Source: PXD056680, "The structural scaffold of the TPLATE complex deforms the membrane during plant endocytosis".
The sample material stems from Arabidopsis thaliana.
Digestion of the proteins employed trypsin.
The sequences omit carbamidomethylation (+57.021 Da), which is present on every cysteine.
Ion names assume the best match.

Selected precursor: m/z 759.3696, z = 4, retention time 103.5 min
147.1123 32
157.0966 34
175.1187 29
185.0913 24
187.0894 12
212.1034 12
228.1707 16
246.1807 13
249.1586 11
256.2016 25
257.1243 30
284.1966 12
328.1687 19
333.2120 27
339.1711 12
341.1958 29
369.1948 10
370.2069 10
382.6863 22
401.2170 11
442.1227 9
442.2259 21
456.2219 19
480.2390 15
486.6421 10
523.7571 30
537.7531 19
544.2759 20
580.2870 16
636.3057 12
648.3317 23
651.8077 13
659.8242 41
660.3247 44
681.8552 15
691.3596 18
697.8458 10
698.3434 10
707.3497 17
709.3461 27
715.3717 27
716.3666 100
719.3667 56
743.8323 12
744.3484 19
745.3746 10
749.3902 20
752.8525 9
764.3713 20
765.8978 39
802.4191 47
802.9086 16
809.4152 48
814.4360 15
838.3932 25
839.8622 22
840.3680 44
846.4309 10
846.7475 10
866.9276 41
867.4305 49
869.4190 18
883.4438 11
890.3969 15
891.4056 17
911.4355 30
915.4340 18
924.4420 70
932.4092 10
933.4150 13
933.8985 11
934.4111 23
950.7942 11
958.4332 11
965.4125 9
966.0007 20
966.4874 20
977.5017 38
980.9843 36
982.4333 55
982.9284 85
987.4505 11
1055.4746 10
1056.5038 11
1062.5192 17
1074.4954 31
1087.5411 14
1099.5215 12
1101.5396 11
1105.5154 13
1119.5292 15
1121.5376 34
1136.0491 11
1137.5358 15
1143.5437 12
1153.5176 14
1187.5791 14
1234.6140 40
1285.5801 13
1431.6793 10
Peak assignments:
ion	m/z
y(1) +K	147.1123
y(2) +V	246.1807
y(3) +S	333.2120
y(7)	749.3902
y(11)	1105.5154
y(13)++ +GR	659.8242
y(14)++ +L	716.3666
y(15)++ +V	765.8978
y(16)++ +S	809.4152
y(17)++ +D	866.9276
y(18)++ +D	924.4420
y(19)++ +L	980.9843
y(20)++ +Y	1062.5192
y(21)++ +F	1136.0491
y(26)+++	950.7942
b(2) +SP	185.0913
b(6)	636.3057
b(7) +Q	764.3713
b(7)++	382.6863
b(8) +F	911.4355
b(8)++	456.2219
b(9) +Y	1074.4954
b(9)++	537.7531
b(10) +L	1187.5791
b(11)++ +D	651.8077
b(21)++	1143.5437
y(2)-H2O	228.1707
y(9)-NH3	934.4111
y(18)-H2O++	915.4340
b(11)-NH3	1285.5801
b(13)-H2O++	743.8323
a(2)	157.0966
a(8)	883.4438
y(13)++ iso1	660.3247
y(17)++ iso1	867.4305
Proposed peptide: SPSQVHQFYLDDSVLGRPGSDGEMVSVK
Posterior probability: 99%
Molecular formula: C131H204N36O45S
Mass error: -0.3 ppm
Explained intensity: 42%
Bonds covered: 16 of 27
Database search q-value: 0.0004
Protein: At1g13730 (At1g13730, Q9LMX6)
Measured neutral mass: 3033.449 Da
Order not shown by the fragments: S1-P2, S3-H6, G16-R17, P18-D21, G22-V25